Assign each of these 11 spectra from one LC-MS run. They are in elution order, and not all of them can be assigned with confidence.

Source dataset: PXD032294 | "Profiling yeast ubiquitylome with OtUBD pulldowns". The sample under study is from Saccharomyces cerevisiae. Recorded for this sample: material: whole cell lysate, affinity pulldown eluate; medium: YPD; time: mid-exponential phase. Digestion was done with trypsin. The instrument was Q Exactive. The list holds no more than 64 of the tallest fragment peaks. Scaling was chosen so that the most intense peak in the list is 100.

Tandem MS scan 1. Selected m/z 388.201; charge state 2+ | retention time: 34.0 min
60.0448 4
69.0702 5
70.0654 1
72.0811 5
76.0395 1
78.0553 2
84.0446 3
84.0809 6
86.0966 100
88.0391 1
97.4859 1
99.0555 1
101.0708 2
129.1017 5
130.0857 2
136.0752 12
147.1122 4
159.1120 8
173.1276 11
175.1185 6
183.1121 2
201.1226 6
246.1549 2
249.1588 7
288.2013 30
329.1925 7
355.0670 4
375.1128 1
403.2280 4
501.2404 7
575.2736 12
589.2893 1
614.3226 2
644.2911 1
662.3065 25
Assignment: ISGDDIR
Certainty: almost certain
Alternative assignments: none found
Explained peaks:
60.0448 4 Imm-S
69.0702 5 none
70.0654 1 none
72.0811 5 none
76.0395 1 none
78.0553 2 none
84.0446 3 none
84.0809 6 none
86.0966 100 Imm-L/I
88.0391 1 Imm-D
97.4859 1 none
99.0555 1 none
101.0708 2 none
129.1017 5 none
130.0857 2 none
136.0752 12 none
147.1122 4 none
159.1120 8 none
173.1276 11 a2
175.1185 6 y1
183.1121 2 b2-H2O
201.1226 6 b2
246.1549 2 none
249.1588 7 none
288.2013 30 y2
329.1925 7 none
355.0670 4 none
375.1128 1 internal SGDD
403.2280 4 y3
501.2404 7 none
575.2736 12 y5
589.2893 1 none
614.3226 2 none
644.2911 1 y6-H2O
662.3065 25 y6

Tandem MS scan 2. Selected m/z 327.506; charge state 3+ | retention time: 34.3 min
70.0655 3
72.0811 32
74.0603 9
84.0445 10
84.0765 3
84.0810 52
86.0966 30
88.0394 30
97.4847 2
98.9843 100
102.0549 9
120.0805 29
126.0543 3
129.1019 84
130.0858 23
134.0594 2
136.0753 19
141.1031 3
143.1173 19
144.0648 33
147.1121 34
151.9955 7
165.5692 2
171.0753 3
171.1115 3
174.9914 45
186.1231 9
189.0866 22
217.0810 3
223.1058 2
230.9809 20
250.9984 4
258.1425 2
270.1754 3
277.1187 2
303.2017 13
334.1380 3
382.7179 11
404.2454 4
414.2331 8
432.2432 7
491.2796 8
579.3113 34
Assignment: DTGKFEGVK
Certainty: almost certain
Alternative assignments: none found
Explained peaks:
70.0655 3 none
72.0811 32 Imm-V
74.0603 9 y1++
84.0445 10 Imm-E-H2O
84.0765 3 none
84.0810 52 Imm-K-NH3
86.0966 30 none
88.0394 30 a1
97.4847 2 none
98.9843 100 none
102.0549 9 Imm-E
120.0805 29 Imm-F
126.0543 3 none
129.1019 84 y1-H2O
130.0858 23 y1-NH3
134.0594 2 none
136.0753 19 none
141.1031 3 none
143.1173 19 none
144.0648 33 none
147.1121 34 y1
151.9955 7 none
165.5692 2 none
171.0753 3 none
171.1115 3 none
174.9914 45 none
186.1231 9 none
189.0866 22 a2
217.0810 3 b2
223.1058 2 none
230.9809 20 none
250.9984 4 none
258.1425 2 none
270.1754 3 none
277.1187 2 none
303.2017 13 y3
334.1380 3 internal FEG
382.7179 11 y7++
404.2454 4 none
414.2331 8 y4-H2O
432.2432 7 y4
491.2796 8 none
579.3113 34 y5

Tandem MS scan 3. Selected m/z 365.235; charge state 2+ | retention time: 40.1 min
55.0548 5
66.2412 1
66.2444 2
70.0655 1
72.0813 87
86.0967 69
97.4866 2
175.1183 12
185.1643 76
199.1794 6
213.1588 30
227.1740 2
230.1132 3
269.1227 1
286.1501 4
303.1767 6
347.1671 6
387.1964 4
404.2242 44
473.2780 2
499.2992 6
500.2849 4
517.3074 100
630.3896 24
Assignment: VLALGTR
Certainty: more likely than not
Alternative assignments: VLLAGTR (less likely)
The order of two neighbouring residues is in doubt.
Explained peaks, assuming the first:
55.0548 5 none
66.2412 1 none
66.2444 2 none
70.0655 1 none
72.0813 87 Imm-V
86.0967 69 Imm-L/I
97.4866 2 none
175.1183 12 y1
185.1643 76 a2
199.1794 6 none
213.1588 30 b2
227.1740 2 none
230.1132 3 none
269.1227 1 none
286.1501 4 none
303.1767 6 none
347.1671 6 none
387.1964 4 none
404.2242 44 none
473.2780 2 none
499.2992 6 y5-H2O
500.2849 4 y5-NH3
517.3074 100 y5
630.3896 24 y6

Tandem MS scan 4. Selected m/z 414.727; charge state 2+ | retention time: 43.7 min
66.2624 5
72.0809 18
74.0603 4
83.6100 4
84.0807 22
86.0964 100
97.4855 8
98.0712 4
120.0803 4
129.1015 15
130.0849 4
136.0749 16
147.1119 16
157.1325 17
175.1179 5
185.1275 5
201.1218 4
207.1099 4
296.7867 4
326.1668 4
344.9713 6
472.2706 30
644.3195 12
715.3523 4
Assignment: LAGDPIDK
Certainty: almost certain
Alternative assignments: none found
Explained peaks:
66.2624 5 none
72.0809 18 none
74.0603 4 none
83.6100 4 none
84.0807 22 Imm-K-NH3
86.0964 100 Imm-L/I
97.4855 8 none
98.0712 4 none
120.0803 4 none
129.1015 15 y1-H2O
130.0849 4 y1-NH3
136.0749 16 none
147.1119 16 y1
157.1325 17 a2
175.1179 5 none
185.1275 5 b2
201.1218 4 none
207.1099 4 none
296.7867 4 none
326.1668 4 internal DPI
344.9713 6 none
472.2706 30 y4
644.3195 12 y6
715.3523 4 y7

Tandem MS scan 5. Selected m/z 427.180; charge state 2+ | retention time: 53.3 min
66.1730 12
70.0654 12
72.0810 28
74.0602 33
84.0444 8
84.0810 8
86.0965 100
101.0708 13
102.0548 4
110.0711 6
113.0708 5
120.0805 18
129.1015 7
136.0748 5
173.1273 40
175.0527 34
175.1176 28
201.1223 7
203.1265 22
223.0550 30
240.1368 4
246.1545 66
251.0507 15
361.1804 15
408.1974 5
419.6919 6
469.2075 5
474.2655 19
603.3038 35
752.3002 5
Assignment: TC[+45.9877]EIDAR
Certainty: almost certain
Alternative assignments: none found
Explained peaks:
66.1730 12 none
70.0654 12 none
72.0810 28 none
74.0602 33 a1
84.0444 8 Imm-E-H2O
84.0810 8 none
86.0965 100 Imm-L/I
101.0708 13 none
102.0548 4 Imm-E
110.0711 6 none
113.0708 5 none
120.0805 18 none
129.1015 7 none
136.0748 5 none
173.1273 40 none
175.0527 34 none
175.1176 28 y1
201.1223 7 none
203.1265 22 none
223.0550 30 a2
240.1368 4 none
246.1545 66 y2
251.0507 15 b2
361.1804 15 y3
408.1974 5 none
419.6919 6 none
469.2075 5 none
474.2655 19 y4
603.3038 35 y5
752.3002 5 y6

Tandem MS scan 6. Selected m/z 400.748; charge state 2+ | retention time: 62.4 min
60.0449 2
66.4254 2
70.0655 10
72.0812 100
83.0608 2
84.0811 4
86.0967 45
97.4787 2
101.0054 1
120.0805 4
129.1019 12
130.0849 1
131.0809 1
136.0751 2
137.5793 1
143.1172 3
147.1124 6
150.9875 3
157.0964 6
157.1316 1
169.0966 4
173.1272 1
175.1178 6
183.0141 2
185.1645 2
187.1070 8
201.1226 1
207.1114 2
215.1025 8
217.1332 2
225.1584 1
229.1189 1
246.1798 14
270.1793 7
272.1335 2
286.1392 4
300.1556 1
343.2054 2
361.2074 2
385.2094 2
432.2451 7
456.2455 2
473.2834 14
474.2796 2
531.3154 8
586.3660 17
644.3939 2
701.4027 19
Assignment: VGLVADVK
Certainty: almost certain
Alternative assignments: none found
Explained peaks:
60.0449 2 none
66.4254 2 none
70.0655 10 none
72.0812 100 Imm-V
83.0608 2 none
84.0811 4 Imm-K-NH3
86.0967 45 Imm-L/I
97.4787 2 none
101.0054 1 none
120.0805 4 none
129.1019 12 a2
130.0849 1 y1-NH3
131.0809 1 none
136.0751 2 none
137.5793 1 none
143.1172 3 none
147.1124 6 y1
150.9875 3 none
157.0964 6 b2
157.1316 1 none
169.0966 4 none
173.1272 1 none
175.1178 6 none
183.0141 2 none
185.1645 2 none
187.1070 8 internal DV-CO
201.1226 1 none
207.1114 2 none
215.1025 8 internal DV
217.1332 2 none
225.1584 1 none
229.1189 1 none
246.1798 14 y2
270.1793 7 b3
272.1335 2 none
286.1392 4 internal VAD
300.1556 1 none
343.2054 2 none
361.2074 2 y3
385.2094 2 internal VADV
432.2451 7 y4
456.2455 2 none
473.2834 14 none
474.2796 2 none
531.3154 8 y5
586.3660 17 none
644.3939 2 y6
701.4027 19 none

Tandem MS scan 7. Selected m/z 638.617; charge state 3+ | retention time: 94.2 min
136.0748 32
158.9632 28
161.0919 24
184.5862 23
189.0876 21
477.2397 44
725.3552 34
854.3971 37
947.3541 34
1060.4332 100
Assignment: M[+15.9949]EEGEHFAIETFGSTGR
Certainty: highly likely
Alternative assignments: none found
Explained peaks:
136.0748 32 none
158.9632 28 none
161.0919 24 internal ST-CO
184.5862 23 none
189.0876 21 internal ST
477.2397 44 y5
725.3552 34 y7
854.3971 37 y8
947.3541 34 b8
1060.4332 100 b9

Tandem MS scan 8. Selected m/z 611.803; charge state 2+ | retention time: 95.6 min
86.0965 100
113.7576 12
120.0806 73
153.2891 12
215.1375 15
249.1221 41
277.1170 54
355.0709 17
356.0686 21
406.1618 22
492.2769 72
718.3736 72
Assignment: FEEVPEPFTK
Certainty: highly likely
Alternative assignments: none found
Explained peaks:
86.0965 100 none
113.7576 12 none
120.0806 73 Imm-F
153.2891 12 none
215.1375 15 none
249.1221 41 a2
277.1170 54 b2
355.0709 17 none
356.0686 21 none
406.1618 22 b3
492.2769 72 y4
718.3736 72 y6

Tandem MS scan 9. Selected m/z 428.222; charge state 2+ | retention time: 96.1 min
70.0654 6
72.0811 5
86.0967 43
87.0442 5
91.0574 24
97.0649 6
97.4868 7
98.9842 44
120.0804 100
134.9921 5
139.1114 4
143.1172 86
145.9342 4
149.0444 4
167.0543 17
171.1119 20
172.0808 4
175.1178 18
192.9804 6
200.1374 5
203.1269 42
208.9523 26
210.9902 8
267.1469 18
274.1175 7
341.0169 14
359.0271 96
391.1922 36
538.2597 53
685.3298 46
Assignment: GLFFSER
Certainty: almost certain
Alternative assignments: none found
Explained peaks:
70.0654 6 none
72.0811 5 none
86.0967 43 Imm-L/I
87.0442 5 none
91.0574 24 none
97.0649 6 none
97.4868 7 none
98.9842 44 none
120.0804 100 Imm-F
134.9921 5 none
139.1114 4 none
143.1172 86 a2
145.9342 4 none
149.0444 4 none
167.0543 17 none
171.1119 20 b2
172.0808 4 none
175.1178 18 y1
192.9804 6 none
200.1374 5 none
203.1269 42 none
208.9523 26 none
210.9902 8 none
267.1469 18 none
274.1175 7 none
341.0169 14 none
359.0271 96 none
391.1922 36 y3
538.2597 53 y4
685.3298 46 y5

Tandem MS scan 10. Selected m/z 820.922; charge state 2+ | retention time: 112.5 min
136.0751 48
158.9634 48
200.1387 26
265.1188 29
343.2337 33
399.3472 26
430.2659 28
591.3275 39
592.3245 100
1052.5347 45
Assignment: YTNPLFM[+15.9949]QSISPVK
Certainty: highly likely
Alternative assignments: none found
Explained peaks:
136.0751 48 Imm-Y
158.9634 48 none
200.1387 26 none
265.1188 29 b2
343.2337 33 y3
399.3472 26 none
430.2659 28 y4
591.3275 39 none
592.3245 100 none
1052.5347 45 y9

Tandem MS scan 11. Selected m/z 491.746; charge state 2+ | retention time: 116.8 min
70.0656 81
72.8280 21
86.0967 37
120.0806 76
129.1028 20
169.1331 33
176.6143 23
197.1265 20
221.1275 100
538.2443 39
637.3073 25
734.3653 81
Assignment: TFPVC[+45.9877]TIR
Certainty: highly likely
Alternative assignments: none found
Explained peaks:
70.0656 81 Imm-P
72.8280 21 none
86.0967 37 Imm-L/I
120.0806 76 Imm-F
129.1028 20 none
169.1331 33 internal PV-CO
176.6143 23 none
197.1265 20 internal PV
221.1275 100 a2
538.2443 39 y4
637.3073 25 y5
734.3653 81 y6